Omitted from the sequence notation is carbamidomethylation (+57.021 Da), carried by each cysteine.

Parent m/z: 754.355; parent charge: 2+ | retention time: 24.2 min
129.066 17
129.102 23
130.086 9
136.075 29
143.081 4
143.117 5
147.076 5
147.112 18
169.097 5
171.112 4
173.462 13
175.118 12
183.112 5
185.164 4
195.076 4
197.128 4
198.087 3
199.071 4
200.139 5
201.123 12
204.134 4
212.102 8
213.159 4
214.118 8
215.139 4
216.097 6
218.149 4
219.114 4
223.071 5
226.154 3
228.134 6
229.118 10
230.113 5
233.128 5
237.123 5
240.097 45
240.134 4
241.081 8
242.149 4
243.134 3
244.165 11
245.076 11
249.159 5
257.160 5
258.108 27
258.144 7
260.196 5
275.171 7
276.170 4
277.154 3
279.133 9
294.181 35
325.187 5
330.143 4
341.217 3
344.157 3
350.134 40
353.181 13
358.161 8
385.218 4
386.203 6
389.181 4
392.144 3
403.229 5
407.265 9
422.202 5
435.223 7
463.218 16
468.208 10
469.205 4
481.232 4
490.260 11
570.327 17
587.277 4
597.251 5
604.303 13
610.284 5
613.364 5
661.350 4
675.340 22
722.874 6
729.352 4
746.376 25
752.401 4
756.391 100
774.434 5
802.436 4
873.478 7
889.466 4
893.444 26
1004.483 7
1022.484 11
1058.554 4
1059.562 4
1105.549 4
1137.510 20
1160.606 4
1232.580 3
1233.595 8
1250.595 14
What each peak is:
- y1, 147.112
- y2, 275.171
- y3, 403.229
- y4, 490.260
- y5, 604.303
- y6, 675.340
- y7, 746.376
- y8, 893.444
- y9, 1022.484
- y10, 1137.510
- y11, 1250.595
- b2, 258.108
- y1-H2O, 129.102
- y1-NH3, 130.086
- y2-H2O, 257.160
- y2-NH3, 258.144
- y3-H2O, 385.218
- y3-NH3, 386.203
- y5-NH3, 587.277
- y7-NH3, 729.352
- y9-H2O, 1004.483
- y11-H2O, 1232.580
- b2-H2O, 240.097
- b2-NH3, 241.081
- b3-H2O, 353.181
- b4-H2O, 468.208
- b5-H2O, 597.251
- a2, 230.113
- int NSQ, 330.143
- int SQQ, 344.157
- int LDE, 358.161
- int DEF, 392.144
Match: EQLDEFAANSQQK
How sure: very strong, 99%
Runners-up: -
PTMs: none
Chemical formula: C63H98N18O25
Calculated mass: 1506.6951 Da
Cleavages seen: 11 of 12
Neutral mass: 1506.695 Da
Residues whose order the peaks leave open: E1-Q2

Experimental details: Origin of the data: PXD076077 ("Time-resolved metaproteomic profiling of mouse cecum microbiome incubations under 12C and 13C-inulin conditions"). Digestion of the proteins employed trypsin. The fragmentation method was HCD, and the measurements were made on Orbitrap Fusion.